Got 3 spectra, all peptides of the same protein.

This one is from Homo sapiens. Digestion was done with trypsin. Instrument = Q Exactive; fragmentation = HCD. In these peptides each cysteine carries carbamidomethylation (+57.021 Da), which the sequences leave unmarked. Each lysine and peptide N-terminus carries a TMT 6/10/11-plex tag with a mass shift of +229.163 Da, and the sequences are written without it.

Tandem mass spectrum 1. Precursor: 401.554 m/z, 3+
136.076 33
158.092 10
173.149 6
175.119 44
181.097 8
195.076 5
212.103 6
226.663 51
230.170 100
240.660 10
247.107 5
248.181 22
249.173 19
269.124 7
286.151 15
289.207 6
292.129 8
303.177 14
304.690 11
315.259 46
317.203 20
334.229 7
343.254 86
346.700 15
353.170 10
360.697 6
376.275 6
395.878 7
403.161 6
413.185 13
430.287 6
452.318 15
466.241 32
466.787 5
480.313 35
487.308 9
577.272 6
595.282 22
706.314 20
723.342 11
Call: LHQEYQR
Conf.: 0.99
Other candidates: none
Annotated peaks: 136.076 (imm. Y); 158.092 (y1-NH3); 175.119 (y1); 230.170 (tag ion); 240.660 (b2++); 286.151 (y2-NH3); 292.129 (int(YQ)); 303.177 (y2); 304.690 (b3++); 315.259 (a1); 343.254 (b1); 353.170 (y5-H2O++); 360.697 (b4-NH3++); 395.878 (precursor-NH3+++); 452.318 (a2); 466.241 (y3); 480.313 (b2); 577.272 (y4-H2O); 595.282 (y4); 706.314 (y5-NH3); 723.342 (y5)

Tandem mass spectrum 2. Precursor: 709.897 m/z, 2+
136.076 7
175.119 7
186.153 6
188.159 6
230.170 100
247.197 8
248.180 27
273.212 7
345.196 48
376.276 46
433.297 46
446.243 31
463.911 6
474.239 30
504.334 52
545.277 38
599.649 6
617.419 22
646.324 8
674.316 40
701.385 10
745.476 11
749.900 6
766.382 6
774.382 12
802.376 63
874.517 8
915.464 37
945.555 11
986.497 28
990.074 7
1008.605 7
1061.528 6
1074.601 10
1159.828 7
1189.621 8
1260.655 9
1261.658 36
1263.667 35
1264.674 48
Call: DEAEQLAGK
Conf.: 0.99
Other candidates: none
Annotated peaks: 230.170 (tag ion); 345.196 (b1); 376.276 (y1); 433.297 (y2); 446.243 (a2); 474.239 (b2); 504.334 (y3); 545.277 (b3); 617.419 (y4); 646.324 (a4); 674.316 (b4); 701.385 (precursor-NH3++); 745.476 (y5); 774.382 (a5); 802.376 (b5); 874.517 (y6); 915.464 (b6); 945.555 (y7); 986.497 (b7); 1074.601 (y8)

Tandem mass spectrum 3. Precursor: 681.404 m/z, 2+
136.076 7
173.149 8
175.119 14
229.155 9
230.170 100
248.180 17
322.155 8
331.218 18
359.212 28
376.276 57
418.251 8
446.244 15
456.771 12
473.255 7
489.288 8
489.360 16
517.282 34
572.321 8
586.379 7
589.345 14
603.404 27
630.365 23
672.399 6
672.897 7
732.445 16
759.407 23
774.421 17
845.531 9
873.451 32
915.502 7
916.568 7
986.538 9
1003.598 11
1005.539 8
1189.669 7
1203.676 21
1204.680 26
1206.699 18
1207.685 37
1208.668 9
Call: ESALENLK
Conf.: 0.99
Other candidates: none
Annotated peaks: 230.170 (tag ion); 331.218 (a1); 359.212 (b1); 376.276 (y1); 418.251 (a2); 446.244 (b2); 489.288 (a3); 489.360 (y2); 517.282 (b3); 586.379 (y3-NH3); 603.404 (y3); 630.365 (b4); 672.399 (precursor-H2O++); 672.897 (precursor-NH3++); 732.445 (y4); 759.407 (b5); 845.531 (y5); 873.451 (b6); 916.568 (y6); 986.538 (b7); 1003.598 (y7)

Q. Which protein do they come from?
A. Nesprin-1 (SYNE1, Q8NF91).